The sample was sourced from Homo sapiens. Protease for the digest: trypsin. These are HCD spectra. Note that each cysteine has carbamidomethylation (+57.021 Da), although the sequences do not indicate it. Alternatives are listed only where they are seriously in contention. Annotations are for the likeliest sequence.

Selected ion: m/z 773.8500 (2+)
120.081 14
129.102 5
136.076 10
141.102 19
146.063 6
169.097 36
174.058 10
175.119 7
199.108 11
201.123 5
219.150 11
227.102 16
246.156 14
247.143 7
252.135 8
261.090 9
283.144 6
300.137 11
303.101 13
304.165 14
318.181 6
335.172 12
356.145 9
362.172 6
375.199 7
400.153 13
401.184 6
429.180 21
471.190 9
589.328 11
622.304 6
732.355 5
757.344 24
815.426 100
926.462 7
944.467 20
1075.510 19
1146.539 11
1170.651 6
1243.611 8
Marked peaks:
m/z 815.426: y7
m/z 429.180: int. EPAM
m/z 944.467: y8
m/z 1075.510: y9
m/z 246.156: y2
m/z 300.137: int. PAM
m/z 589.328: y5
m/z 1146.539: y10
m/z 356.145: int. EPE
m/z 926.462: y8-H2O
m/z 375.199: y3
m/z 175.119: y1
m/z 622.304: y11 2+
Possible identities:
1) [Carbamyl]-MEPAMEPETLEAR [99%]
Molecular formula: C63H103N17O24S2
Error: +3.3 ppm
Share of listed intensity explained: 45%
Protein: ADP-ribosylation factor-binding protein GGA1 (GGA1, Q9UJY5)
Residues: 1-13
Taxon: Homo sapiens
Observed mass: 1545.685 Da